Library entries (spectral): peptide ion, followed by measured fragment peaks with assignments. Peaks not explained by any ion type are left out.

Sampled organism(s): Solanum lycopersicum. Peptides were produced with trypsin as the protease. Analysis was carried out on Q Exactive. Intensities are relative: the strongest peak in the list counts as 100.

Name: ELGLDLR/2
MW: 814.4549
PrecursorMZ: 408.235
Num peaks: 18
143.118 23 internal-LG-CO
158.092 6 y1-NH3
171.113 8 internal-LG
175.119 23 y1
201.123 5 internal-LD-CO
215.139 42 a2
225.124 17 b2-H2O
229.118 4 internal-LD
243.133 1 b2
271.177 4 y2-NH3
286.139 7 internal-GLD
288.203 100 y2
386.206 3 y3-NH3
403.230 49 y3
516.316 5 y4
556.310 1 y5-NH3
573.336 68 y5
686.421 3 y6
ID confidence: 99%

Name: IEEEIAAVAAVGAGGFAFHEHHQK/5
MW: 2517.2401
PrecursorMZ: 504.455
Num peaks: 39
110.071 18 imm(H)
115.087 7 internal-AA-CO
120.081 43 imm(F)
129.066 7 internal-GA
129.102 18 y1-H2O
143.081 6 internal-AA
143.118 54 internal-AV-CO
147.113 7 y1
157.098 7 internal-VG
171.113 32 internal-AV
215.137 15 a2
242.151 28 internal-AAV
243.135 27 b2
257.162 7 y2-H2O
258.145 19 y2-NH3
259.092 10 internal-EE
262.118 7 internal-GGF
275.172 7 y2
313.188 10 internal-AAVA
372.175 11 b3
388.136 10 internal-EEE
412.231 20 y3
432.209 6 y11 3+
481.733 7 y7 2+
501.217 34 b4
517.253 21 y8 2+
549.289 11 y4
614.306 8 b5
619.298 8 y10 2+
647.807 69 y11 2+
678.335 8 y5
683.331 8 y12 2+
685.337 18 b6
711.837 100 y13 2+
756.379 27 b7
761.372 19 y14 2+
815.388 29 y6
962.456 6 y7
1033.486 9 y8
ID confidence: 99%